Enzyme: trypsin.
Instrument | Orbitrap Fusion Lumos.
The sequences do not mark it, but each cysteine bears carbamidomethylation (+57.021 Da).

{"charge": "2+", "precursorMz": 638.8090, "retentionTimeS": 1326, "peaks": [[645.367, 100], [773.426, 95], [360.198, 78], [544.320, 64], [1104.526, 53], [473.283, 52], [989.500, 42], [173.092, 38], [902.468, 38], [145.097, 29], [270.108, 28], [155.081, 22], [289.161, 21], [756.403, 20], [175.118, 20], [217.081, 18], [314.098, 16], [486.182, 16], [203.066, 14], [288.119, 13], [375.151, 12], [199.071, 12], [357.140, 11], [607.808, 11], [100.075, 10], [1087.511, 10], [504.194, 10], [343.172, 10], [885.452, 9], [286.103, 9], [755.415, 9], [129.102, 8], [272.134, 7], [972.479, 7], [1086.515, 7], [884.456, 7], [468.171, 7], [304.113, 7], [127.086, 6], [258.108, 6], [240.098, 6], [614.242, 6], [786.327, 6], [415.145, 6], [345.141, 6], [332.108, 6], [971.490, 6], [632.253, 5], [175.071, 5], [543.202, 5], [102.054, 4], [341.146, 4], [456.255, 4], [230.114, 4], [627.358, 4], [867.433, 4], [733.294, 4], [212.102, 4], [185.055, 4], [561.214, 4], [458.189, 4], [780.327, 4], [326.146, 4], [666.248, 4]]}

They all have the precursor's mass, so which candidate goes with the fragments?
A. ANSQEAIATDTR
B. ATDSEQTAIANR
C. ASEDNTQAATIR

Candidate B, ATDSEQTAIANR.

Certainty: 99%
Fragment assignments:
imm. E: 102.054
a2: 145.097
b2-H2O: 155.081
b2: 173.092
int DS-CO: 175.071
y1: 175.118
int DS-H2O: 185.055
int TD-H2O: 199.071
int DS: 203.066
int QT-H2O: 212.102
int TD: 217.081
int QT: 230.114
int EQ-H2O: 240.098
int EQ: 258.108
b3-H2O: 270.108
y2-NH3: 272.134
int TDS-H2O: 286.103
b3: 288.119
y2: 289.161
int TDS: 304.113
int DSE-H2O: 314.098
int DSE: 332.108
y3-NH3: 343.172
int SEQ: 345.141
b4-H2O: 357.140
y3: 360.198
b4: 375.151
y4-NH3: 456.255
y4: 473.283
b5-H2O: 486.182
b5: 504.194
y5: 544.320
b6-H2O: 614.242
y6-H2O: 627.358
b6: 632.253
y6: 645.367
b7: 733.294
y7-H2O: 755.415
y7-NH3: 756.403
y7: 773.426
b8-H2O: 786.327
y8-H2O: 884.456
y8: 902.468
y9-H2O: 971.490
y9-NH3: 972.479
y9: 989.500
y10-H2O: 1086.515
y10: 1104.526